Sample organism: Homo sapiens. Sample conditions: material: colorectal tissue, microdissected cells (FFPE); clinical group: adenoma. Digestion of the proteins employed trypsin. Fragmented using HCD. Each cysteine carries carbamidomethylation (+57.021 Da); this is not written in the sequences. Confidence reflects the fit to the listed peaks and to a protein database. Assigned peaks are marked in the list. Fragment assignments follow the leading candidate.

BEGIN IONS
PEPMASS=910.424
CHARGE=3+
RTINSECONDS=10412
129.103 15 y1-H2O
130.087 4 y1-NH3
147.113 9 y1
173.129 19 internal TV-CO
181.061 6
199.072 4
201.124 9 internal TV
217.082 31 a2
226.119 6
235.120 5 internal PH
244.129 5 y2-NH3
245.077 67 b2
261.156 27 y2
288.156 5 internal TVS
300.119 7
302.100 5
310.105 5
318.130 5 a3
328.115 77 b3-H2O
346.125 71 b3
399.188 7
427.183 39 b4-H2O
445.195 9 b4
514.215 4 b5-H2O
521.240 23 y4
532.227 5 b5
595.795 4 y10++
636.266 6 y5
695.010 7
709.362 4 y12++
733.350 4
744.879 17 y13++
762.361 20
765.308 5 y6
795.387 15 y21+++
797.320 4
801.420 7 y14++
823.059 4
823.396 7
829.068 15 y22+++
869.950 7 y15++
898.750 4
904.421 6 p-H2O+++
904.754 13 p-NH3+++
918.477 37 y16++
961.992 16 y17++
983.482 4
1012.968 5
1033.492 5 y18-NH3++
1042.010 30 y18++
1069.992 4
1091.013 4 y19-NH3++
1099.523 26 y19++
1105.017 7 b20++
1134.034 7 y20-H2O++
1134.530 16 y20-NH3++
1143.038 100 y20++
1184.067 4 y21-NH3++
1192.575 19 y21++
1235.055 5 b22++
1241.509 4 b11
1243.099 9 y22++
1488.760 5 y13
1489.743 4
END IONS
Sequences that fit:
1) DETVSDCSPHIANIGRLVEDMENK	99%
PTMs: only the fixed ones
Chemical formula: C111H181N33O43S2
Monoisotopic mass: 2728.2432 Da
Explained intensity: 88%
Protein: F-actin-capping protein subunit beta (CAPZB, P47756)
Taxon: Homo sapiens
Measured neutral mass: 2728.250 Da